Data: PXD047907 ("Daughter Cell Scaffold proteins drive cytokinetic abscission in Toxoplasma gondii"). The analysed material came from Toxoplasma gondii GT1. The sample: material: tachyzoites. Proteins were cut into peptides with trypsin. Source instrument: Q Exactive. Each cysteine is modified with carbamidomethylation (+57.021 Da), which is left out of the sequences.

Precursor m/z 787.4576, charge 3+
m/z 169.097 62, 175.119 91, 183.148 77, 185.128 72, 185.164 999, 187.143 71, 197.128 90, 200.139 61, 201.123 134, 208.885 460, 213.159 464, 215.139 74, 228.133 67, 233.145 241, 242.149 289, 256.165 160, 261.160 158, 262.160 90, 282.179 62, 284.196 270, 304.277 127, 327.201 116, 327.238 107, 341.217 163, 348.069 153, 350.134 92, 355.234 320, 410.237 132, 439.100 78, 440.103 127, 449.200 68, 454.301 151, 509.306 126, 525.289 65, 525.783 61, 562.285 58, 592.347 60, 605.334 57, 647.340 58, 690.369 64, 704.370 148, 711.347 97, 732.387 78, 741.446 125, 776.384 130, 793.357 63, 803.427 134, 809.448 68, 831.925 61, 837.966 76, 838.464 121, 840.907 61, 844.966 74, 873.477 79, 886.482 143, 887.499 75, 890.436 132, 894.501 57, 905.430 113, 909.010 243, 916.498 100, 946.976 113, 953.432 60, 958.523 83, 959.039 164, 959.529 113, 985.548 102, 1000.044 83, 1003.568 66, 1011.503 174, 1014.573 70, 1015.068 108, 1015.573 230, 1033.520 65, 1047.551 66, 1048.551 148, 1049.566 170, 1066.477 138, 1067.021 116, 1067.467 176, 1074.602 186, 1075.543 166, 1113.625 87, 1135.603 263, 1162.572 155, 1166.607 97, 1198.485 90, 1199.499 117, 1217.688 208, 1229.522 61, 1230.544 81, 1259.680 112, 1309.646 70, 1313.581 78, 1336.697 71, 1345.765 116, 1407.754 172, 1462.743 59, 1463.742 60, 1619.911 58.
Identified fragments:
185.164 a2
213.159 b2
355.234 b4
242.149 internal-AAV
284.196 b3
233.145 y2
1015.573 b10
1217.688 y11
1074.602 y20++
256.165 internal-IAA
454.301 b5
410.237 internal-PAIQ
509.306 internal-PAIQV
741.446 y7
1345.765 y12
1015.068 b19++
327.238 a4
916.498 b9
350.134 internal-SDF
215.139 y2-H2O
844.966 y15-H2O++
449.200 internal-SDFV
1003.568 y18++
282.179 internal-PAI
1619.911 b15
894.501 b17++
Leading candidate: VIAAVISDFVKPEIHPAIQVTL, 99%
Mods: none | Mass error: -0.2 ppm | Share of listed intensity explained: 38% | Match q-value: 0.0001 | Species: Toxoplasma gondii
Apparently also in the isolation window: VLQEIVEELFEKEESQTGVR, charge 3, m/z 788.08; its peaks: y1 175.119, b3 341.217, y6 647.340, y7 776.384, y8 905.430, y9 1033.520, y10 1162.572